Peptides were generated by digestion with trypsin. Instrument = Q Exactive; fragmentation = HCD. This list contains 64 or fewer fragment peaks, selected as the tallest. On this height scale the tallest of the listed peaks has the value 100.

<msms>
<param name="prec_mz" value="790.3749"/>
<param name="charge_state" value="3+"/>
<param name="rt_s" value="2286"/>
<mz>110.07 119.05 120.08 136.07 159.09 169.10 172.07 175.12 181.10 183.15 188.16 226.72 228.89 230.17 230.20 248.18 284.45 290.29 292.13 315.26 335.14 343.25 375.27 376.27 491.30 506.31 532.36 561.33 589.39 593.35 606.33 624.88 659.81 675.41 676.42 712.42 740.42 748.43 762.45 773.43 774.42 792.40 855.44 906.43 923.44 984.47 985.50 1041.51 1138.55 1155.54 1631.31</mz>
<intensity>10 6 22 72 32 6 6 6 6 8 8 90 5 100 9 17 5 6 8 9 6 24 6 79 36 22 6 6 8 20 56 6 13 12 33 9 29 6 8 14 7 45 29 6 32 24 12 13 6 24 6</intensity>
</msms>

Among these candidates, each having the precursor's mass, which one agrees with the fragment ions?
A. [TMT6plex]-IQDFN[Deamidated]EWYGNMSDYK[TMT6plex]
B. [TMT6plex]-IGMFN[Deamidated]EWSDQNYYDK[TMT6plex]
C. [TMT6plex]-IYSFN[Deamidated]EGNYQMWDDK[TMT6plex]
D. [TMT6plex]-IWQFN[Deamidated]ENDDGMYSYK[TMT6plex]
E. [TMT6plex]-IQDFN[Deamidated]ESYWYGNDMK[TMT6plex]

Answer: C
Compare the matched b and y ions: 2 for A, 3 for B, 13 for C, 2 for D and 2 for E.

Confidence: 99%
Annotated peaks: [(230.17, "whole tag"), (376.27, "y1"), (136.07, "immonium Y"), (606.33, "y3"), (792.40, "y4"), (491.30, "y2"), (159.09, "immonium W"), (923.44, "y5"), (740.42, "b4"), (855.44, "b5"), (343.25, "b1"), (984.47, "b6"), (1155.54, "b8"), (120.08, "immonium F"), (506.31, "b2"), (593.35, "b3"), (1041.51, "b7"), (712.42, "a4"), (315.26, "a1"), (292.13, "internal YQ"), (906.43, "y5-NH3"), (335.14, "internal GNY"), (172.07, "internal GN")]